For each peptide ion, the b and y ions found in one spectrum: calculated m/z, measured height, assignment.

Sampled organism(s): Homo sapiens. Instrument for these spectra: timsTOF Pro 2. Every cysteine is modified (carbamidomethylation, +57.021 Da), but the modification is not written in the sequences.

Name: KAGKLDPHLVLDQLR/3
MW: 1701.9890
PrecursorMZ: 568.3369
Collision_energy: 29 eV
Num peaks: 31
175.119 10 y_1
257.161 3 b_3
385.256 7 b_4
416.262 22 y_3
424.243 8 b_8++
480.785 13 b_9++
497.296 50 y_8++
498.340 8 b_5
530.319 7 b_10++
531.289 23 y_4
545.822 52 y_9++
586.861 3 b_11++
603.336 3 y_10++
613.367 100 b_6
644.373 36 y_5
644.375 25 b_12++
659.878 8 y_11++
708.404 5 b_13++
710.420 6 b_7
723.925 6 y_12++
743.441 53 y_6
752.436 12 y_13++
787.954 10 y_14++
847.478 6 b_8
856.525 45 y_7
960.562 1 b_9
993.584 7 y_8
1059.631 1 b_10
1090.637 6 y_9
1205.664 3 y_10
1318.748 3 y_11

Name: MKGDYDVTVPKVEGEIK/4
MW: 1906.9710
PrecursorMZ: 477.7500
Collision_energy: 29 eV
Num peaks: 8
260.197 14 y_2
432.191 51 b_4
446.261 45 y_4
450.263 100 y_8++
674.372 92 y_6
710.281 51 b_6
802.467 79 y_7
899.520 15 y_8

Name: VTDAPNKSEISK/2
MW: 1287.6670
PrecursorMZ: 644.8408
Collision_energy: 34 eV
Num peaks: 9
234.145 100 y_2
316.150 39 b_3
347.229 96 y_3
563.304 50 y_5
691.398 24 y_6
902.494 14 y_8
942.453 13 b_9
1088.558 27 y_10
1189.606 55 y_11

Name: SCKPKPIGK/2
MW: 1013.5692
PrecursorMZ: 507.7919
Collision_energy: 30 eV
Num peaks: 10
248.070 35 b_2
317.218 9 y_3
376.165 8 b_3
414.271 96 y_4
542.366 40 y_5
601.313 33 b_5
639.419 100 y_6
767.514 33 y_7
811.449 16 b_7
868.471 27 b_8

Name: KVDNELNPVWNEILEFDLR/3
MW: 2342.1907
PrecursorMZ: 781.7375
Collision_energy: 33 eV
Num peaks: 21
288.203 58 y_2
396.716 11 y_6++
403.230 43 y_3
407.209 55 b_7++
455.735 11 b_8++
505.269 44 b_9++
550.298 38 y_4
586.283 31 b_5
598.309 21 b_10++
655.330 38 b_11++
679.341 94 y_5
719.852 40 b_12++
776.394 38 b_13++
792.425 41 y_6
813.410 10 b_7
905.509 62 y_7
1009.531 100 b_9
1034.552 11 y_8
1148.595 58 y_9
1195.611 26 b_10
1334.674 12 y_10

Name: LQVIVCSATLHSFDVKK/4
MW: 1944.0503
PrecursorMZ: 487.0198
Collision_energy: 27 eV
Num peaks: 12
242.150 21 b_2
275.208 92 y_2
341.218 64 b_3
374.276 19 y_3
430.735 21 y_7++
454.302 89 b_4
487.277 100 y_8++
573.319 72 y_10++
616.835 91 y_11++
723.404 38 y_6
860.462 42 y_7
973.547 19 y_8

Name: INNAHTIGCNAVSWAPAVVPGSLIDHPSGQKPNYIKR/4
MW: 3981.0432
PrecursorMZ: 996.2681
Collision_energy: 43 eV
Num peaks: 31
342.177 7 b_3
548.254 52 b_10++
583.772 42 b_11++
633.306 38 b_12++
644.362 35 y_11++
651.321 8 b_6
676.822 15 b_13++
693.404 7 y_5
712.891 28 y_12++
764.405 22 b_7
769.862 7 b_14++
790.457 7 y_6
805.381 55 b_15++
927.005 30 y_16++
955.516 31 y_17++
1004.042 100 y_18++
1053.576 30 y_19++
1103.111 33 y_20++
1165.589 28 b_23++
1166.537 41 b_11
1187.156 73 y_22++
1190.664 7 y_10
1222.674 17 y_23++
1265.606 39 b_12
1287.717 14 y_11
1352.638 29 b_13
1359.230 33 y_25++
1408.764 30 y_26++
1424.776 16 y_12
1539.803 30 y_13
1609.754 34 b_15

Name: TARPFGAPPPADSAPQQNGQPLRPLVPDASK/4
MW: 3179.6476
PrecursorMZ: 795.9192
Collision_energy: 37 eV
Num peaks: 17
305.182 100 y_3
329.193 16 b_3
399.716 95 b_8++
448.243 57 b_9++
496.769 61 b_10++
517.262 33 y_5
596.856 49 y_11++
616.330 68 y_6
630.336 13 b_6
633.317 67 b_13++
689.396 74 y_13++
701.373 58 b_7
923.003 16 y_17++
958.521 33 y_18++
1002.037 64 y_19++
1143.595 28 y_22++
1336.664 28 b_14

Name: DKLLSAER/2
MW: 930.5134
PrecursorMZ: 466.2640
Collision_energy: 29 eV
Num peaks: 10
244.129 12 b_2
304.162 16 y_2
357.213 7 b_3
375.199 8 y_3
462.231 55 y_4
470.297 7 b_4
575.315 84 y_5
688.399 100 y_6
757.409 9 b_7
816.494 21 y_7

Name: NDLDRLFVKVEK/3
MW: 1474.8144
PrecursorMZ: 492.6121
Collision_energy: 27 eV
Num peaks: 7
230.077 86 b_2
375.231 90 y_6++
503.319 48 y_4
567.338 60 y_9++
614.289 68 b_5
623.880 100 y_10++
681.393 58 y_11++

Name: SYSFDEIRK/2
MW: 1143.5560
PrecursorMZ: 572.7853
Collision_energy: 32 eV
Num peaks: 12
251.103 18 b_2
303.214 10 y_2
338.135 13 b_3
416.298 54 y_3
545.341 90 y_4
600.230 8 b_5
660.367 81 y_5
729.273 1 b_6
807.436 65 y_6
894.468 100 y_7
998.458 3 b_8
1057.531 8 y_8